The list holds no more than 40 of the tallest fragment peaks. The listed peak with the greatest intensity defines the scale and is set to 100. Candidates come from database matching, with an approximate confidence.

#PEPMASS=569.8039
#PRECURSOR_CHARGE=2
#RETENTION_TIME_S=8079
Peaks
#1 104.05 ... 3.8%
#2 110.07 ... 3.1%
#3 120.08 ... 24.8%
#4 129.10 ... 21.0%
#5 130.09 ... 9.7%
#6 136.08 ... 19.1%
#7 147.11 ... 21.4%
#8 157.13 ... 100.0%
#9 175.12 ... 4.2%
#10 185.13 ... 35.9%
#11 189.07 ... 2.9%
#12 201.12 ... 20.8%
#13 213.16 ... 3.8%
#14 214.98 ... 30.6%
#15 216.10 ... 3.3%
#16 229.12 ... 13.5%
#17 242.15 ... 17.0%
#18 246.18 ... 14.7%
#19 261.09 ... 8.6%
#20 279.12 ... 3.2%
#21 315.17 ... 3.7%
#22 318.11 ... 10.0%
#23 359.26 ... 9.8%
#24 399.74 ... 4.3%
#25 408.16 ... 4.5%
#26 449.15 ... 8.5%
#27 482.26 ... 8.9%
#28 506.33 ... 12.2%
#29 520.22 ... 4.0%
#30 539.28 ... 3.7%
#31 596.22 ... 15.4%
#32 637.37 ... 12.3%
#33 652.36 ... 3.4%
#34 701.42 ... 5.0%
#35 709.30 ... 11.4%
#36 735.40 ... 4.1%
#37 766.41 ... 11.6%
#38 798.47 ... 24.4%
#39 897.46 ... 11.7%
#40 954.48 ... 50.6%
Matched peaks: 147.11 [y1]; 246.18 [y2]; 359.26 [y3]; 506.33 [y4]; 637.37 [y5]; 766.41 [y6]; 897.46 [y7]; 954.48 [y8]; 185.13 [b2]; 242.15 [b3]; 129.10 [y1-H2O]; 130.09 [y1-NH3]; 157.13 [a2]; 189.07 [int(GM)]; 213.16 [int(IV)]; 261.09 [int(ME)]; 279.12 [int(MF)]; 318.11 [int(GME)]; 408.16 [int(EMF)]; 449.15 [int(GMEM)]; 104.05 [M immonium]; 120.08 [F immonium]
Best hit: ALGMEMFIVK
Confidence: confident, 99%
PTMs: none
Calculated mass: 1137.5926 Da
Precursor error: +0.5 ppm
Cleavages seen: 8 of 9
Observed mass: 1137.593 Da
Residues the ladder does not order: A1-L2

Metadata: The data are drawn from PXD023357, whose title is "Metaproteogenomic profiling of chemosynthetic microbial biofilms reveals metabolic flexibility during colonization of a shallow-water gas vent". Sample conditions: organism: microbial mat metagenome (Epsilon- and Gammaproteobacteria); material: filamentous microbial biofilm; setting: shallow-water marine gas vent, about 3 m depth; extract: total protein, Laemmli buffer and urea, in-gel trypsin digest; method: label-free nanoLC-MS/MS, C18, Q Exactive HF, data-dependent acquisition. Proteolysis was carried out with trypsin.